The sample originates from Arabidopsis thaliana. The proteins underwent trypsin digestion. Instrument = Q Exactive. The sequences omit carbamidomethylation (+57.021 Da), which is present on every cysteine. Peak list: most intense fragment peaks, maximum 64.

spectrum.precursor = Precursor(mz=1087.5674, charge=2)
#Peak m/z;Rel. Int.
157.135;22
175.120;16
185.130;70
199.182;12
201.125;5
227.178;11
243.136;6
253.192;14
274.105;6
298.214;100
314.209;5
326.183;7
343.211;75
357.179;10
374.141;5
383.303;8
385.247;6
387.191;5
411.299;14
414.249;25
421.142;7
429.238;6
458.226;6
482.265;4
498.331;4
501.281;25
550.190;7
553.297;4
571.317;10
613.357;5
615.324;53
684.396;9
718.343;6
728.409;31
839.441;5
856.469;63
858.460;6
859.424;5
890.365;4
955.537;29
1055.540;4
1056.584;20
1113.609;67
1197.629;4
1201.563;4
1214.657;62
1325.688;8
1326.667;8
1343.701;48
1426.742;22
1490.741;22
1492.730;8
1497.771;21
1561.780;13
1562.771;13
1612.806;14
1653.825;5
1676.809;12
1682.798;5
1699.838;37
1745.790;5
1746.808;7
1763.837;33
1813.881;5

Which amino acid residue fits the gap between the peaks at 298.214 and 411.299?
Subtraction gives 113.085, which matches the residue mass of leucine or isoleucine (L/I) (113.084).

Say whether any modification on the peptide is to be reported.
Yes. Reportable: oxidation on M8.

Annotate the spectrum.
175.120 [y1] | 343.211 [y3] | 414.249 [y4] | 501.281 [y5] | 615.324 [y6] | 728.409 [y7] | 856.469 [y8] | 955.537 [y9] | 1056.584 [y10] | 1113.609 [y11] | 1214.657 [y12] | 1343.701 [y13] | 1490.741 [y14] | 1561.780 [y15] | 1676.809 [y16] | 1763.837 [y17] | 185.130 [b2] | 298.214 [b3] | 411.299 [b4] | 498.331 [b5] | 613.357 [b6] | 684.396 [b7] | 326.183 [y3-NH3] | 839.441 [y8-NH3] | 1197.629 [y12-NH3] | 1325.688 [y13-H2O] | 1326.667 [y13-NH3] | 1426.742 [y14-CH4SO] | 1497.771 [y15-CH4SO] | 1612.806 [y16-CH4SO] | 1699.838 [y17-CH4SO] | 1746.808 [y17-NH3] | 157.135 [a2] | 383.303 [a4] | 199.182 [int. IL-CO] | 201.125 [int. IS] | 227.178 [int. IL] | 274.105 [int. SDA] | 314.209 [int. LIS] | 387.191 [int. ISDA] | 421.142 [int. SDAM[Oxidation]] | 429.238 [int. LISD] | 1562.771 [y15 M+1]

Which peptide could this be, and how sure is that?
AILISDAM[Oxidation]ETGTVQINSAPAR (prob. 0.99)